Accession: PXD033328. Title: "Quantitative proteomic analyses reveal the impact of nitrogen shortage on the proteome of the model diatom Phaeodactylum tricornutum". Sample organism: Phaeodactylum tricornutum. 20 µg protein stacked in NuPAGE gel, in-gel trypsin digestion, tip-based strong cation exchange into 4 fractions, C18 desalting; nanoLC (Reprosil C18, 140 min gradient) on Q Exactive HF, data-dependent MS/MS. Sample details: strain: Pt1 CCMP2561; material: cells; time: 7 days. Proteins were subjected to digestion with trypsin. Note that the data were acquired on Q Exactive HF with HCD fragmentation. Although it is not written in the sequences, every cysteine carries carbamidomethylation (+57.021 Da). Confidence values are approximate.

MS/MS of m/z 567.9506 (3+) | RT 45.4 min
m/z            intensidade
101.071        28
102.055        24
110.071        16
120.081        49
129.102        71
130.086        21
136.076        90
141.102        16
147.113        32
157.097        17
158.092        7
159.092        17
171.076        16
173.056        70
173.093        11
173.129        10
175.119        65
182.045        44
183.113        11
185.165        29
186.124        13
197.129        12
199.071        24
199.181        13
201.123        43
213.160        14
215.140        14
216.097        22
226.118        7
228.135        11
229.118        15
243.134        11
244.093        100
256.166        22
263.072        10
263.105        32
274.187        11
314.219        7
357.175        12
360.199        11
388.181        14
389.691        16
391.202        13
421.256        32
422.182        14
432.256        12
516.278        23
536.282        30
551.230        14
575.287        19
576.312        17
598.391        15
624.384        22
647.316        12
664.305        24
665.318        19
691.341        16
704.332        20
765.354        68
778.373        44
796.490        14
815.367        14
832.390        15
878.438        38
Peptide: LSDLNEVVQENTGAGR (good)
Elemental formula: C69H116N22O28
Precursor mass error: -1.7 ppm
Protein: Tic22-like protein (PTTT1_LOCUS9212, A0A8J9T7E1)
Measured neutral mass: 1700.830 Da
What each peak is:
175.119  y1+
360.199  y4+
575.287  y6+
704.332  y7+
832.390  y8+
201.123  b2+
158.092  y1-NH3+
815.367  y8-NH3+
183.113  b2-H2O+
173.129  a2+
101.071  Q immonium
102.055  E immonium